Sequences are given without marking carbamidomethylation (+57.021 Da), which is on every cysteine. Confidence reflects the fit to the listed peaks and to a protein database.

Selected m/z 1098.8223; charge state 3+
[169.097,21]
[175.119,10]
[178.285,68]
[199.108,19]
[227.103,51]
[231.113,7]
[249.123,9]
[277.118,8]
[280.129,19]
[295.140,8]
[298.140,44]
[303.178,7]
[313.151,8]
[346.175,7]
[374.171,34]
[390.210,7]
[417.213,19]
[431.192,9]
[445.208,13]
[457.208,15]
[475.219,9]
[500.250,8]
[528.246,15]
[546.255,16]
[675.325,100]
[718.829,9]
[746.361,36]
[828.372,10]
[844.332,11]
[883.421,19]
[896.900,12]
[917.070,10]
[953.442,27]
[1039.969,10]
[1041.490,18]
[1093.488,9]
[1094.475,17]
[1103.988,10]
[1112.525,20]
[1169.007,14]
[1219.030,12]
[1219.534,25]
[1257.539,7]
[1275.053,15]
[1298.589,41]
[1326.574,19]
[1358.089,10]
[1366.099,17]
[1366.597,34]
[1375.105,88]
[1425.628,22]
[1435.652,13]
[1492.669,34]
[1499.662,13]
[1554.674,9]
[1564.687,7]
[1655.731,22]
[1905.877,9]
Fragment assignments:
m/z 175.119: y1
m/z 303.178: y2
m/z 390.210: y3
m/z 675.325: y6
m/z 746.361: y7
m/z 883.421: y8
m/z 1041.490: y10
m/z 1112.525: y11
m/z 1298.589: y13
m/z 1435.652: y14
m/z 1492.669: y15
m/z 1655.731: y16
m/z 828.372: y16^2+
m/z 896.900: y17^2+
m/z 1905.877: y18
m/z 953.442: y18^2+
m/z 1103.988: y21^2+
m/z 1219.030: y23^2+
m/z 1326.574: y25^2+
m/z 1375.105: y26^2+
m/z 1425.628: y27^2+
m/z 169.097: b2
m/z 298.140: b3
m/z 445.208: b4
m/z 546.255: b5
m/z 1275.053: b24^2+
m/z 1366.099: y26-H2O^2+
m/z 1366.597: y26-NH3^2+
m/z 1554.674: y29-H2O^2+
m/z 280.129: b3-H2O
m/z 528.246: b5-H2O
m/z 417.213: a4
m/z 199.108: int. TP
m/z 227.103: int. PE
m/z 231.113: int. FT-H2O
m/z 249.123: int. FT
m/z 277.118: int. EF
m/z 295.140: int. PSQ-H2O
m/z 313.151: int. PSQ
m/z 346.175: int. FTP
m/z 374.171: int. PEF
m/z 475.219: int. PEFT
m/z 1219.534: y23^2+ M+1
Best hit: APEFTPSQTEEGDLHYGHGEAGTHAPGMSQR, near certain
PTMs: none
Elemental formula: C139H204N42O50S
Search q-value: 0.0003
Source protein: Hydrogenase maturation factor HypB (hypB, P0AAN3)
Residues: 45-75
Protein's organism: Escherichia coli

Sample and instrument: Sample source (organism): Escherichia coli. Conditions of this sample: run type: fraction series; strain: K12; material: affinity pull-down eluate from cell lysate; genotype: SPA-tagged nusG; treatment: anti-FLAG pull-down, bait NusG; extract: sulfo-SDA crosslinked tryptic peptides, peptide size exclusion fraction; fraction: SEC fraction 07. Digest: trypsin. Data were collected on Orbitrap Fusion Lumos.